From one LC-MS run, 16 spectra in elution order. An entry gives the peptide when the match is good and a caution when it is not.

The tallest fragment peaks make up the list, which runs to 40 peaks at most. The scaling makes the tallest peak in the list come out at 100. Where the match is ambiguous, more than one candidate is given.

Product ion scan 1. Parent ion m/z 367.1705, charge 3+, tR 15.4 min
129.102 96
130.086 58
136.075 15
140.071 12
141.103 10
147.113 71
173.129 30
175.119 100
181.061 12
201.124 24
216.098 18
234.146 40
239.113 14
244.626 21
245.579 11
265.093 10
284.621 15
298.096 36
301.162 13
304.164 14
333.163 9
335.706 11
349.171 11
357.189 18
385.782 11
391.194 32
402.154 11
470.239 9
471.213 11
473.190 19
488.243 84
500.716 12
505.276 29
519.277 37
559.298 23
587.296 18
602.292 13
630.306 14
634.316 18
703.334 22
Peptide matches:
  VC(cam)HTNPSER	0.99
Assigned peaks: 175.12 is y1, 244.63 is y4²⁺, 304.16 is y2, 391.19 is y3, 470.24 is y4-H2O, 471.21 is y4-NH3, 488.24 is y4, 500.72 is y8²⁺, 602.29 is y5, 703.33 is y6

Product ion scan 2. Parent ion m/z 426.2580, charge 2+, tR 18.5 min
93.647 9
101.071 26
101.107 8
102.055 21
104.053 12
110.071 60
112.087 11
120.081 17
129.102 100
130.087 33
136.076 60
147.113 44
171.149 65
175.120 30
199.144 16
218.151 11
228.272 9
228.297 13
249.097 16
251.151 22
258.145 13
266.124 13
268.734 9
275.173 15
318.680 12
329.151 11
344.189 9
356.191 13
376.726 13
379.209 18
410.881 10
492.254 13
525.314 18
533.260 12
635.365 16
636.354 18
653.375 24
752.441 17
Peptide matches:
  VVQHLQK	0.90
Assigned peaks: 101.07 is immonium Q, 101.11 is immonium K, 110.07 is immonium H, 129.10 is y1-H2O, 130.09 is y1-NH3, 147.11 is y1, 171.15 is a2, 199.14 is b2, 251.15 is int. HL, 258.15 is y2-NH3, 266.12 is int. QH, 275.17 is y2, 318.68 is y5-NH3²⁺, 376.73 is y6²⁺, 379.21 is int. QHL, 525.31 is y4, 636.35 is y5-NH3, 653.38 is y5, 752.44 is y6

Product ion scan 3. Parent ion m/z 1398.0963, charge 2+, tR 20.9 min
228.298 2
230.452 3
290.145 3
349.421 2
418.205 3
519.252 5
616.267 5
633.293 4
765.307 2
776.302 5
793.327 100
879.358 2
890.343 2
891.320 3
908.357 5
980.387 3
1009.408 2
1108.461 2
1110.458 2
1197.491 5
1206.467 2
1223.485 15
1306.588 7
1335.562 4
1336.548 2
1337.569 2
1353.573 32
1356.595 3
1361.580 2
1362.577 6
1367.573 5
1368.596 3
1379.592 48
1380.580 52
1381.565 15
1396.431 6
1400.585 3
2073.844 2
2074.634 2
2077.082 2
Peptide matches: no peptide assigned

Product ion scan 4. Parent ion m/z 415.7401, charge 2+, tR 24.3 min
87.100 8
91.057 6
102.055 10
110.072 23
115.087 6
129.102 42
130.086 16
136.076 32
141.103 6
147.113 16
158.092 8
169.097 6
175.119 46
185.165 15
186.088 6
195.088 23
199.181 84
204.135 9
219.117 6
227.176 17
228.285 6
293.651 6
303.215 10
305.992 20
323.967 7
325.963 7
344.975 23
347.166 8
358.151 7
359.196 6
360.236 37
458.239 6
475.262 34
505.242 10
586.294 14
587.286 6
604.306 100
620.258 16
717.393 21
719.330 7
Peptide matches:
  LIEDGKR	0.95
Assigned peaks: 102.06 is immonium E, 158.09 is y1-NH3, 175.12 is y1, 199.18 is a2, 227.18 is b2, 293.65 is y5-H2O²⁺, 303.22 is y2, 359.20 is y6²⁺, 360.24 is y3, 458.24 is y4-NH3, 475.26 is y4, 586.29 is y5-H2O, 604.31 is y5, 717.39 is y6

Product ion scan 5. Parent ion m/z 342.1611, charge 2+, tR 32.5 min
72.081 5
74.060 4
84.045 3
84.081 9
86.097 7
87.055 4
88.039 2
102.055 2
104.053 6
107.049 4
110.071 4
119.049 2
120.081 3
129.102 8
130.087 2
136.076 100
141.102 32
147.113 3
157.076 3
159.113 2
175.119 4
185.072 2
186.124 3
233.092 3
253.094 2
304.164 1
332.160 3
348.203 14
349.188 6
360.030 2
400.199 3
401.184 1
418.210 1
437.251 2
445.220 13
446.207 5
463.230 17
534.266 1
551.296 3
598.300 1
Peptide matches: unknown

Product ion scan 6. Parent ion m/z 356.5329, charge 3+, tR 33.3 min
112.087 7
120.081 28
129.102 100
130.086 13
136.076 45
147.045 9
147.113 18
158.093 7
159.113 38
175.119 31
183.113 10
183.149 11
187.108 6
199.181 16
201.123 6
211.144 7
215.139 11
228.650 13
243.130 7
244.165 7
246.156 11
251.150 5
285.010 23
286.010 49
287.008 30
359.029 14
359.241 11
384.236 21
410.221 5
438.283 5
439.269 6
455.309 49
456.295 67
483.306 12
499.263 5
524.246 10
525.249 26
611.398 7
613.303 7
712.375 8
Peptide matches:
  LLEVNSQHK	0.85
Assigned peaks: 129.10 is y1-H2O, 130.09 is y1-NH3, 147.11 is y1, 199.18 is a2, 499.26 is y4, 613.30 is y5, 712.38 is y6
Looks chimeric with: RLNVKPIAR/3 at m/z 356.23, with 175.12 is y1, 246.16 is y2, 359.24 is y3, 384.24 is b3, 456.30 is y4, 483.31 is b4, 611.40 is b5

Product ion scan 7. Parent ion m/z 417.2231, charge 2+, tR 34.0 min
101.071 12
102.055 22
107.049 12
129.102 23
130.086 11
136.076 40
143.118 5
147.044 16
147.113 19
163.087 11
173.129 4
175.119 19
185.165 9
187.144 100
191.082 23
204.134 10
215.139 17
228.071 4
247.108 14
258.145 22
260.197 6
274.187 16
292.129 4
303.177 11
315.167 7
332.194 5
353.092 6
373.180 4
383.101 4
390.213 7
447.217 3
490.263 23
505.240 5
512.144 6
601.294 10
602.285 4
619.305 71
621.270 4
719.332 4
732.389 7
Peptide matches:
  TLESEVR	0.90
Assigned peaks: 102.06 is immonium E, 175.12 is y1, 187.14 is a2, 215.14 is b2, 274.19 is y2, 490.26 is y4, 601.29 is y5-H2O, 619.31 is y5, 732.39 is y6

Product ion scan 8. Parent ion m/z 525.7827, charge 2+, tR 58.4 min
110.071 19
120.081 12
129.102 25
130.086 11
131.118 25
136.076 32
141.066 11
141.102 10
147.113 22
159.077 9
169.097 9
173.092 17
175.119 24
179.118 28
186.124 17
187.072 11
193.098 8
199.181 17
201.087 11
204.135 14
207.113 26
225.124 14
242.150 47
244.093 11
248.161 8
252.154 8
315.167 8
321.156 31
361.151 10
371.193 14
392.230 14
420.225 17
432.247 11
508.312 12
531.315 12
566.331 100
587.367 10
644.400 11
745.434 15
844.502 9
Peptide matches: unassigned

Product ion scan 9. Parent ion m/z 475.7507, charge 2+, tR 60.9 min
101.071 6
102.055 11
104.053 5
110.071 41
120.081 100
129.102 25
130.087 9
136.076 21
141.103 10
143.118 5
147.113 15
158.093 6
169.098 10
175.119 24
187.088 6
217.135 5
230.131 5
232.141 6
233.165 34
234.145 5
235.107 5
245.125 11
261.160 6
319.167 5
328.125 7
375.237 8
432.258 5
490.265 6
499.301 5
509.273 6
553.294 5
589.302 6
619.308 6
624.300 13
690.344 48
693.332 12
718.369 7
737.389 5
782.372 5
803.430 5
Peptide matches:
  FIAEDLSR	0.95
Assigned peaks: 102.06 is immonium E, 120.08 is immonium F, 158.09 is y1-NH3, 175.12 is y1, 233.17 is a2, 245.13 is y2-NH3, 261.16 is b2, 375.24 is y3, 490.27 is y4, 619.31 is y5, 690.34 is y6, 803.43 is y7

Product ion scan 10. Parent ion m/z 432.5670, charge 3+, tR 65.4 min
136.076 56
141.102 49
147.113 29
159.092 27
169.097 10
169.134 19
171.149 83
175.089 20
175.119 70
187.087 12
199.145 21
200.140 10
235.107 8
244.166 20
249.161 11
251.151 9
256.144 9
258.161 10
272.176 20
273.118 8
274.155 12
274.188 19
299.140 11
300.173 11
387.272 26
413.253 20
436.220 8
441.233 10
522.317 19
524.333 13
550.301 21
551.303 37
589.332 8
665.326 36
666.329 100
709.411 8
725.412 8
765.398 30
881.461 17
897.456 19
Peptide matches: no peptide assigned

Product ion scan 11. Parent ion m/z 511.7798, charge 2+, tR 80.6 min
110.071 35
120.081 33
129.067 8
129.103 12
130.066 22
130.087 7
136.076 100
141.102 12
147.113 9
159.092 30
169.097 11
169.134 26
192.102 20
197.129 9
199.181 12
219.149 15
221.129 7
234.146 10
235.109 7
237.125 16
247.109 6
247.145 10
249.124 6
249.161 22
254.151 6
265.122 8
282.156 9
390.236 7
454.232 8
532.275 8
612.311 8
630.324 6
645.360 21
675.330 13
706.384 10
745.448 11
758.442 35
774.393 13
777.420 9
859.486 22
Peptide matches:
  YTLLRDEL	0.80
Assigned peaks: 136.08 is immonium Y, 237.13 is a2, 247.11 is b2-H2O, 265.12 is b2, 532.28 is y4, 645.36 is y5, 758.44 is y6, 859.49 is y7

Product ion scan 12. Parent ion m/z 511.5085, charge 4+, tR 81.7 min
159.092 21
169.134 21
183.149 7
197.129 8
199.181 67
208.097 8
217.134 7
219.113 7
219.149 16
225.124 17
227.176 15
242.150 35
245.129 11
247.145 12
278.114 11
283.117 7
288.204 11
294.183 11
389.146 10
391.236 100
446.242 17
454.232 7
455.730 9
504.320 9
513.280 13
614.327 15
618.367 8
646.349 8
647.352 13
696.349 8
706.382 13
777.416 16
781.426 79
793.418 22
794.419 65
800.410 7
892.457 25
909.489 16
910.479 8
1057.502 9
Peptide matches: unidentified

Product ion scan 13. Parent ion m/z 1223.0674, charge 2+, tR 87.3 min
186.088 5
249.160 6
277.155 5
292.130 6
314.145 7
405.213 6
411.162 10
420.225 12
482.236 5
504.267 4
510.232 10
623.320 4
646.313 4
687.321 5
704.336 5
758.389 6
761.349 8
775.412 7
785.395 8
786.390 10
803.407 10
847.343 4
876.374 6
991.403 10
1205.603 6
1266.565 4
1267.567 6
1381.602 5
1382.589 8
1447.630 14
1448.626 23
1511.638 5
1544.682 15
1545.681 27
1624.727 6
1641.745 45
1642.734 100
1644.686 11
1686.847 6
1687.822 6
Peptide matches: unidentified

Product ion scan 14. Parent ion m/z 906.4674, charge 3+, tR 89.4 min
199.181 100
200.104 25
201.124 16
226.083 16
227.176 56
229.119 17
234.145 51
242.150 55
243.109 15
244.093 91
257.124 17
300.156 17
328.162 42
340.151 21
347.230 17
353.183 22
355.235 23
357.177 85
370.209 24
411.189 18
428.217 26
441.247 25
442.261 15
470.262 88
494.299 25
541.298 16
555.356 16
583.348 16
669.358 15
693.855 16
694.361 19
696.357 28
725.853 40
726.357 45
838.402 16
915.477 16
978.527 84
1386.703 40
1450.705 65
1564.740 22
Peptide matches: not identified

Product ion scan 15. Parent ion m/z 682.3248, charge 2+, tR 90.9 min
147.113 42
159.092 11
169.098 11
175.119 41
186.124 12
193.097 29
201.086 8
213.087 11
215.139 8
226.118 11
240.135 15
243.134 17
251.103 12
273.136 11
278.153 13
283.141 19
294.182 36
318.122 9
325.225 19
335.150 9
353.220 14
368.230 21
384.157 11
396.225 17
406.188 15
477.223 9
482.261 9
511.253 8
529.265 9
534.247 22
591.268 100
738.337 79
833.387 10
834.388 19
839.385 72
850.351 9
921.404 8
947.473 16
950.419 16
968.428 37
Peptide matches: none found

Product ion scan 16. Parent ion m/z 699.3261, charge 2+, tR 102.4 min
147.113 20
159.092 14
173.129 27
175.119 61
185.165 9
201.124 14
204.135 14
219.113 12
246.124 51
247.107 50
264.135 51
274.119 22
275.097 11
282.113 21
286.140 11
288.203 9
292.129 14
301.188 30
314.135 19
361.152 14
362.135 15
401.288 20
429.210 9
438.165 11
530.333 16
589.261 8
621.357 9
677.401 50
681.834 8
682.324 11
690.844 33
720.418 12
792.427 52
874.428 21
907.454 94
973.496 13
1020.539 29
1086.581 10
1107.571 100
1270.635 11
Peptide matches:
  EC(cam)C(cam)EVVLFWR	0.30
Assigned peaks: 159.09 is immonium W, 175.12 is y1, 621.36 is y4, 720.42 is y5

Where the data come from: The sample was sourced from Bombyx mori. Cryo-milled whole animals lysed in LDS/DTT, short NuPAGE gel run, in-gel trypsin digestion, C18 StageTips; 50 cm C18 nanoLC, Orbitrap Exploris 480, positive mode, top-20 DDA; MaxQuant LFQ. Proteolytic enzyme: trypsin. These are HCD spectra acquired on Orbitrap Exploris 480.